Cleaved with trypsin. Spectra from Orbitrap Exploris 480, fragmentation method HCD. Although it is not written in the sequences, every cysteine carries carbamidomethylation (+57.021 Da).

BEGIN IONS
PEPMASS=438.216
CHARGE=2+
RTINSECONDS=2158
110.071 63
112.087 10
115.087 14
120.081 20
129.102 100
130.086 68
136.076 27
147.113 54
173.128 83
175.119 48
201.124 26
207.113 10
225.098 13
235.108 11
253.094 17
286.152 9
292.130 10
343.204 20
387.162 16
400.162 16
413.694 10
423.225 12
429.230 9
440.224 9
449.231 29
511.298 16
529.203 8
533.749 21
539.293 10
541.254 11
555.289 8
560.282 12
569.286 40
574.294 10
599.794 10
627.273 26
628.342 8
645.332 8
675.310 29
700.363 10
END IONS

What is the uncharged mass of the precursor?
The m/z less the proton mass (1.00728), all multiplied by 2, is 874.417 Da.

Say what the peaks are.
147.113 y1 +K, 423.225 y3 +FE, 560.282 y4 +H, 675.310 y5 +D, 201.124 b2 +SI, 129.102 y1-H2O, 130.086 y1-NH3, 173.128 a2, 400.162 internal-DHF, 529.203 internal-DHFE, 110.071 Imm-H, 120.081 Imm-F

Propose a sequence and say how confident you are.
SIDHFEK [fairly confident]

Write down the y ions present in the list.
y1, y3, y4 and y5.